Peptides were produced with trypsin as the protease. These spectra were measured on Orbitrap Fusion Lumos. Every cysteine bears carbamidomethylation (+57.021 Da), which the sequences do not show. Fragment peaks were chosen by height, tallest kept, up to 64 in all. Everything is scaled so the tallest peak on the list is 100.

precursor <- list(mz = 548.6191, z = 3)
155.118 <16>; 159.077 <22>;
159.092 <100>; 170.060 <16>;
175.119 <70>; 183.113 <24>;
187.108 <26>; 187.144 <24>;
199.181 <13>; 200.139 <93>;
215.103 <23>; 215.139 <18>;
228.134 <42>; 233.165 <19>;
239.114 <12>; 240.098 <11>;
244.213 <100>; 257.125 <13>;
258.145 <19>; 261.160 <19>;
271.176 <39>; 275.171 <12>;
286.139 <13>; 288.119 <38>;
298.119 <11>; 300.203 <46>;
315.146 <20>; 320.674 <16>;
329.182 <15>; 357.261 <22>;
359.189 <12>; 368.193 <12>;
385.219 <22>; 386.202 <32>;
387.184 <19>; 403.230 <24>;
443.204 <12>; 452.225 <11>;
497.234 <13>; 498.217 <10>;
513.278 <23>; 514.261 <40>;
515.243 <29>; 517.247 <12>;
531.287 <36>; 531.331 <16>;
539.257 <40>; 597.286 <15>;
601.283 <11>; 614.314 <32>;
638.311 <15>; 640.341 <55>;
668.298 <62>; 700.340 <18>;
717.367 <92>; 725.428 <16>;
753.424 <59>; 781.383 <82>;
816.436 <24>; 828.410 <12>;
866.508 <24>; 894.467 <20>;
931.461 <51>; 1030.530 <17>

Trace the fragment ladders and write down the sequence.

The precursor sits at m/z 548.6191 with charge 3+, so the neutral mass is 1642.835 Da.

y ions in order from the C-terminus, measured from water plus a proton (19.018):
y2 275.171: +256.153 = a gap, perhaps K + Q
y3 403.230: +128.059 = Q
y4 531.287: +128.057 = Q
y5 717.367: +186.080 = W
y6 816.436: +99.069 = V
y7 931.461: +115.025 = D
y8 1030.530: +99.069 = V
Last y ion to whole peptide (MH+): 613.31 = an unread stretch

Beginning at a proton (1.007), read the b ions from the N-terminus:
b2 228.134: +227.127 = a gap, perhaps A + R, or L/I + N, or Q + V
b3 329.182: +101.048 = T
b4 386.202: +57.020 = G
b5 515.243: +129.041 = E
b6 614.314: +99.071 = V
b8 828.410: +214.096 = a gap, perhaps D + V

These steps get as far as [227.127]TGEVVDVWQQ[256.153], leaving the gaps open.

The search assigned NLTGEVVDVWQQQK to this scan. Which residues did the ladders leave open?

227.127 Da is NL, whose residues add up to 227.127.
256.153 Da is QK, whose residues add up to 256.154.
The peptide's calculated mass is 1642.831 Da.

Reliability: 0.99
Marked peaks: Imm-W 159.09; a2 200.14; y5 717.37; y7 931.46; b2 228.13; y4-NH3 514.26; int(TGE) 288.12; y4 531.29; b4 386.20; b6 614.31; b5 515.24; y6 816.44; y3 403.23; y4-H2O 513.28; y3-H2O 385.22; int(TGEV) 387.18; y2-NH3 258.15; y5-NH3 700.34; y8 1030.53; b3 329.18; b6-NH3 597.29; b5-H2O 497.23; int(GEV) 286.14; y2 275.17; y5^2 359.19; b4-H2O 368.19; b8 828.41; int(WQQ) 443.20; b5-NH3 498.22